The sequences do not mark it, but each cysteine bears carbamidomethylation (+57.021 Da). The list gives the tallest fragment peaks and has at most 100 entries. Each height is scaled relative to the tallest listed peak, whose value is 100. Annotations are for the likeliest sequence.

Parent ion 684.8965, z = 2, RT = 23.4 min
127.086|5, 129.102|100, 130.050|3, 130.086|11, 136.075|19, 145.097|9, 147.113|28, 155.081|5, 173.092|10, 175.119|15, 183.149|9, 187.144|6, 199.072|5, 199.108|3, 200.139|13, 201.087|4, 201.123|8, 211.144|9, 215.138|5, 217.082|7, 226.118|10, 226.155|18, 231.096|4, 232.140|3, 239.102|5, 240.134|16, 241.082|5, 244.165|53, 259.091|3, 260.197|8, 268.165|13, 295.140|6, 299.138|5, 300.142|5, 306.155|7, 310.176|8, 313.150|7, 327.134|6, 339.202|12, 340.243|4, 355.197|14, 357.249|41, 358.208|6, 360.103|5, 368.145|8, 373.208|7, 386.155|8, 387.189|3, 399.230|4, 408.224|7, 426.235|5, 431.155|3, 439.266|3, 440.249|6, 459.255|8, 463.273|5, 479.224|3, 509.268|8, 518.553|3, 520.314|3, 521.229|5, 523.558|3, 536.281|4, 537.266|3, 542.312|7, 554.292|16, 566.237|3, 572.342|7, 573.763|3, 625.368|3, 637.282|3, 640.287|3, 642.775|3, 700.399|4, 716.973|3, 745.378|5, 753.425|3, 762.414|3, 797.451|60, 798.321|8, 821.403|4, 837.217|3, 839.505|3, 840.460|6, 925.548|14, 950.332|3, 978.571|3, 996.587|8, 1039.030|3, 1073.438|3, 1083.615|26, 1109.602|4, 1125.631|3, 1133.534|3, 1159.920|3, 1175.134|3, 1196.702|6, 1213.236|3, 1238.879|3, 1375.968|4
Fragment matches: 129.102 (y1-H2O), 130.086 (y1-NH3), 145.097 (a2), 147.113 (y1), 155.081 (b2-H2O), 173.092 (b2), 226.155 (y2-H2O), 244.165 (y2), 268.165 (b3-H2O), 295.140 (int(TNP-H2O)), 313.150 (int(TNP)), 339.202 (int(PQI)), 355.197 (b4-H2O), 358.208 (y3), 373.208 (b4), 399.230 (b8++), 426.235 (b5-H2O), 440.249 (int(PQIT)), 459.255 (y4), 463.273 (y8++), 542.312 (y10++), 554.292 (int(PQITN)), 572.342 (b6), 700.399 (y6), 797.451 (b8), 925.548 (y8), 978.571 (y9-H2O), 996.587 (y9), 1083.615 (y10), 1125.631 (b11), 1196.702 (y11)
Proposed peptide: ATISAKPQITNPK
How sure: 0.99
Modifications: none | Precursor error: +0.9 ppm | Explained intensity: 55% | Bonds covered: 11 of 12 | Source protein: WW domain-binding protein 11 (WBP11, Q9Y2W2) | Protein's organism: Homo sapiens | Residues the ladder does not order: A1-T2

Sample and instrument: Organism(s): Homo sapiens. Conditions of this sample: clinical group: histologically normal; time: fetal; material: heart; extract: basic reversed-phase peptide fractionation; method: basic reversed-phase fractionation, LTQ Orbitrap Elite; fraction: 21. The data were collected using HCD fragmentation.